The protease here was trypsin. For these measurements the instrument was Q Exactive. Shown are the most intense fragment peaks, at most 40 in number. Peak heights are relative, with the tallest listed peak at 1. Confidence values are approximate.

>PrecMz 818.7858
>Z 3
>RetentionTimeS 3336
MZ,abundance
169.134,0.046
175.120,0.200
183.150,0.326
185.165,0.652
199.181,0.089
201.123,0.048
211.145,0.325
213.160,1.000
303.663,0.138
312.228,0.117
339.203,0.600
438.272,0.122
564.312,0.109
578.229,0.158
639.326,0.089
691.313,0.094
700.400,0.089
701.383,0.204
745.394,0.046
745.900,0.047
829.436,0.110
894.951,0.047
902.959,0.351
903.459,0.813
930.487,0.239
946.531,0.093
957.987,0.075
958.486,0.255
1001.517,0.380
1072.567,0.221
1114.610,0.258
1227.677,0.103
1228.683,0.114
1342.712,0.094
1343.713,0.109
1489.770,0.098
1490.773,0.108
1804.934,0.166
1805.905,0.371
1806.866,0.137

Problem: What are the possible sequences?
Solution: VIVPLQPSMFDILATQHFLER, probability 99%

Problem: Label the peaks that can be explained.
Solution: y(1)+ at 175.120; int PL-CO at 183.150; a(2)+ at 185.165; int PL at 211.145; b(2)+ at 213.160; b(3)+ at 312.228; int PLQ at 339.203; int VPLQ at 438.272; y(4)+ at 564.312; int PSMFD at 578.229; int PSMFDI at 691.313; y(5)+ at 701.383; y(12)++ at 745.394; y(12)++ isotope at 745.900; y(6)+ at 829.436; y(15)++ at 902.959; y(7)+ at 930.487; y(16)-H2O++ at 957.987; y(16)-NH3++ at 958.486; y(8)+ at 1001.517; y(9)+ at 1114.610; y(10)+ at 1227.677; y(10)+ isotope at 1228.683; y(11)+ at 1342.712; y(11)+ isotope at 1343.713; y(12)+ at 1489.770; y(12)+ isotope at 1490.773; y(15)+ at 1804.934

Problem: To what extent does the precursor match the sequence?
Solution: The theoretical m/z is 818.7786, which gives an error of +8.7 ppm.

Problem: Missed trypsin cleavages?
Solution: None.

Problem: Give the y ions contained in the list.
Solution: y1, y4, y5, y6, y7, y8, y9, y10, y11, y12 and y15.